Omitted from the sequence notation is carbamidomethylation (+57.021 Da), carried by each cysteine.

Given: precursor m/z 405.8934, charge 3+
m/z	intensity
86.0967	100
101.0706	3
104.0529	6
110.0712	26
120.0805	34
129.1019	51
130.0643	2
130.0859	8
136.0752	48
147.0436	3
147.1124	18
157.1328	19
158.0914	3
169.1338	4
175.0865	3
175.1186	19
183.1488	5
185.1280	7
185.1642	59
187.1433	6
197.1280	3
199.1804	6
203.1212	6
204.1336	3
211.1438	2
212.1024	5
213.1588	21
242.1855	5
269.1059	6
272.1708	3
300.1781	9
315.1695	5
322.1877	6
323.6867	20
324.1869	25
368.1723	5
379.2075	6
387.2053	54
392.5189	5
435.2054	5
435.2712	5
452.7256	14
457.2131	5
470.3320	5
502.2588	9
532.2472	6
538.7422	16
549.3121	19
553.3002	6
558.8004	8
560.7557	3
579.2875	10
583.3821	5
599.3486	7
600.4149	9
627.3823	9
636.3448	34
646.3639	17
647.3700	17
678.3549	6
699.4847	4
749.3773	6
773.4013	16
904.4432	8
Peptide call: VLVMHGGLFSR
Reliability: 99%
Modified residues: none | Molecular formula: C55H90N16O13S | Theoretical neutral mass: 1214.6594 Da | Precursor mass error: -0.8 ppm | Matched intensity: 49% | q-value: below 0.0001 | From protein: Serine/threonine-protein phosphatase 5 (100119577, A0A7M7J009) | Stretches of unproven order: G6-S10
Peak annotations: imm. L/I = 86.10, a(2) = 185.16, y(7)++ = 387.21, y(6) = 636.34, imm. F = 120.08, imm. H = 110.07, b(2) = 213.16, y(1) = 175.12, y(7) = 773.40, y(8)++ = 452.73, y(9)++ = 502.26, y(10)++ = 558.80, y(8) = 904.44, int. MH = 269.11, imm. M = 104.05, int. VMH = 368.17, y(1)-NH3 = 158.09

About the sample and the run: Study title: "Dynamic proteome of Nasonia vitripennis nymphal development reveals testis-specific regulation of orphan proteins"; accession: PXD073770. The analysed material came from Nasonia vitripennis. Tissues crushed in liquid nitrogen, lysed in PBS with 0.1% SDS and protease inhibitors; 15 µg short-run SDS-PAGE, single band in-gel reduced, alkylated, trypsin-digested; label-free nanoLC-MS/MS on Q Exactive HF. Proteolytic enzyme: trypsin. Instrument: Q Exactive HF.